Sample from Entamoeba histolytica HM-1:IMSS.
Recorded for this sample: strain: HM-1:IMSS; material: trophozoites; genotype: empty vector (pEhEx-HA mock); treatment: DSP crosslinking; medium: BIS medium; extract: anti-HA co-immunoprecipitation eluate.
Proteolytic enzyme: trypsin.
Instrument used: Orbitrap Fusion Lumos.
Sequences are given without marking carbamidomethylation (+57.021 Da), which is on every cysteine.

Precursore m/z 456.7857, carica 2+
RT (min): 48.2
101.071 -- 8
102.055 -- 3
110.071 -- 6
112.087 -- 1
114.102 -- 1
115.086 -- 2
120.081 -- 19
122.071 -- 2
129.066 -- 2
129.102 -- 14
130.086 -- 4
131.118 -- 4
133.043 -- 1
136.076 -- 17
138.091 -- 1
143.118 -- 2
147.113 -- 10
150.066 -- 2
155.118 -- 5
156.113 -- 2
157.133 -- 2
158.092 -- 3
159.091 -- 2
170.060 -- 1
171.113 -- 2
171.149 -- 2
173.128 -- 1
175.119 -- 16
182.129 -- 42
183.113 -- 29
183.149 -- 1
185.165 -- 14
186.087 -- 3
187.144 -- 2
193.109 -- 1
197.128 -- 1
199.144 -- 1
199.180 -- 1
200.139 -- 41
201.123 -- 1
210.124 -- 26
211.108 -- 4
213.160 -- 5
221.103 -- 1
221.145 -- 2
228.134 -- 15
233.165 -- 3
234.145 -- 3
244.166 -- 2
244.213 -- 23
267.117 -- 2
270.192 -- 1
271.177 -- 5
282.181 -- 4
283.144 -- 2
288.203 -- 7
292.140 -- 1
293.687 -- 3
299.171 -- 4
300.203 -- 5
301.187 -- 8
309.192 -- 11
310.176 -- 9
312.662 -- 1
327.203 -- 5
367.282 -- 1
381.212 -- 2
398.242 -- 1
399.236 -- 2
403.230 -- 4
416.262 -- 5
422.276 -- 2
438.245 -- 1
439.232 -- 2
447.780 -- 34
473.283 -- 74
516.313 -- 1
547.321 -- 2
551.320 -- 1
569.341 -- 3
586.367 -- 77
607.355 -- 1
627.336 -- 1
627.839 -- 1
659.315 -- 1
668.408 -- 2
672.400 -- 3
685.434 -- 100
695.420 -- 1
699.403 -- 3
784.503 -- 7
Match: QVVLGQLR [firm]
Monoisotopic mass: 911.5553 Da | Precursor mass error: +1.7 ppm | Matched intensity: 66% | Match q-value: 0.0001 | Protein match: AP complex subunit sigma (EHI_009940, A0A8U0WPX6) | Species: Entamoeba histolytica | Measured neutral mass: 911.557 Da | Residues the ladder does not order: none
What each peak is: 101.071 a1 | 112.087 imm R-NH3 | 143.118 internal-LG-CO | 158.092 y1-NH3 | 171.113 internal-LG | 171.149 internal-VV-CO | 175.119 y1 | 185.165 internal-VL-CO | 186.087 internal-GQ | 199.144 internal-VV | 200.139 a2 | 210.124 b2-H2O | 211.108 b2-NH3 | 213.160 internal-VL | 228.134 b2 | 270.192 y2-H2O | 271.177 y2-NH3 | 288.203 y2 | 293.687 y5^2 | 299.171 internal-LGQ | 309.192 b3-H2O | 310.176 b3-NH3 | 327.203 b3 | 398.242 internal-VLGQ | 399.236 y3-NH3 | 416.262 y3 | 422.276 b4-H2O | 447.780 precursor-H2O^2 | 473.283 y4 | 569.341 y5-NH3 | 586.367 y5 | 607.355 b6-H2O | 668.408 y6-NH3 | 685.434 y6 | 784.503 y7